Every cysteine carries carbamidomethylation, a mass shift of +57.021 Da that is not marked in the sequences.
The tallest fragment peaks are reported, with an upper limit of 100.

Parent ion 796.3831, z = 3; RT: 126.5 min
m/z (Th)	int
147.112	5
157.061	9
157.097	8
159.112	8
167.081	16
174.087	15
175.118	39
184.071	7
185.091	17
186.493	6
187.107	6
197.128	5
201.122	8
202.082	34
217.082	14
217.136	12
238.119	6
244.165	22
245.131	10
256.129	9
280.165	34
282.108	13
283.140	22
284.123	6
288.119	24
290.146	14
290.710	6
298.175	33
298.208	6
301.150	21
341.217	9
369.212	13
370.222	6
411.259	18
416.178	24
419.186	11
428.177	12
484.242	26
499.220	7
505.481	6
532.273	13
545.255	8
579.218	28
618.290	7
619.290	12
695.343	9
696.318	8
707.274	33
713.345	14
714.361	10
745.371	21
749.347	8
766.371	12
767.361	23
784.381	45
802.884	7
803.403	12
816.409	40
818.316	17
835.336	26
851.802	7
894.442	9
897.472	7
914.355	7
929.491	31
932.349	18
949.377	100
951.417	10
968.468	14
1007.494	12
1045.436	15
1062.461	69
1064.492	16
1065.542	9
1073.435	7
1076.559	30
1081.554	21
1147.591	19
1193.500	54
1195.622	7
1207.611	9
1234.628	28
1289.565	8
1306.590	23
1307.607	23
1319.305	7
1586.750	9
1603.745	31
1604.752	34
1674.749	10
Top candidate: NSVDPSLAPSLLMLNQQCEDR
Assignment confidence: 99%
Modified residues: only the fixed ones
Formula: C98H163N29O36S2
Specificity: one end was not made by the enzyme
Order taken from the database: N1-S2, P5-S6, P9-S10
Ion assignments: 949.38 -> y7, 1062.46 -> y8, 1193.50 -> y9, 784.38 -> b8, 175.12 -> y1, 202.08 -> b2, 1604.75 -> y13 13C, 280.17 -> int(PSL-H2O), 298.18 -> int(PSL), 707.27 -> y5, 1603.75 -> y13, 579.22 -> y4, 835.34 -> y6, 416.18 -> b4, 1306.59 -> y10, 767.36 -> b8-NH3, 283.14 -> b3-H2O, 301.15 -> b3, 1081.55 -> b11, 932.35 -> y7-NH3, 411.26 -> int(PSLL), 185.09 -> int(PS), 167.08 -> int(PS-H2O), 174.09 -> a2, 1045.44 -> y8-NH3, 713.35 -> b7, 968.47 -> b10, 290.15 -> y2, 369.21 -> int(PSLA), 217.14 -> int(LM-CO), 766.37 -> b8-H2O, 419.19 -> y3, 245.13 -> int(LM), 256.13 -> int(APS), 894.44 -> y15^2+, 157.10 -> int(PS-CO), 696.32 -> b7-NH3, 201.12 -> int(SL), 159.11 -> int(SV-CO), 1289.57 -> y10-NH3, 184.07 -> b2-H2O, 284.12 -> b3-NH3, 187.11 -> int(SV), 238.12 -> int(APS-H2O)

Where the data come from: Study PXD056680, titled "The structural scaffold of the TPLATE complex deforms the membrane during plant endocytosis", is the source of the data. Species sampled: Arabidopsis thaliana. The study determines the structure and flexibility of the plant TPLATE endocytic complex by integrative structural approaches including crosslinking mass spectrometry. Protease used: trypsin.